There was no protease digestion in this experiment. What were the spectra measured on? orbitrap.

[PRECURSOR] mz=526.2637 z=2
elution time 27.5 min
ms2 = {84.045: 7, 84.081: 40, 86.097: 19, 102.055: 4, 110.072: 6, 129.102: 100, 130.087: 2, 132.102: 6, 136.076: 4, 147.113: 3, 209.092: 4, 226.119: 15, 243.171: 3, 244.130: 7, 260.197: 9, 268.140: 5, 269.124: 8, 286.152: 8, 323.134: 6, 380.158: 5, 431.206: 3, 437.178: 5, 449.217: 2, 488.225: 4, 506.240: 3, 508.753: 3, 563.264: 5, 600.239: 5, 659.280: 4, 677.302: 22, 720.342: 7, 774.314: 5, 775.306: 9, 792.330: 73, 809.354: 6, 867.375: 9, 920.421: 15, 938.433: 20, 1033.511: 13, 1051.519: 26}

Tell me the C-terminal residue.
Residue: leucine or isoleucine (L/I).

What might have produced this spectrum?
ERYGGNDKI
Chance of being right: 0.99

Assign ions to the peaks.
132.10	y1
260.20	y2
286.15	b2
449.22	b3
506.24	b4
563.26	b5
677.30	b6
792.33	b7
920.42	b8
243.17	y2-NH3
268.14	b2-H2O
269.12	b2-NH3
431.21	b3-H2O
488.23	b4-H2O
659.28	b6-H2O
774.31	b7-H2O
775.31	b7-NH3
102.06	a1
1051.52	parent
244.13	int. DK
84.05	immonium E-H2O
84.08	immonium K-NH3
86.10	immonium L/I
136.08	immonium Y

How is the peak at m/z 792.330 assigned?
Ion: b7. m/z: 792.330. Corresponds to the first 7 residues (ERYGGND), charge 1+.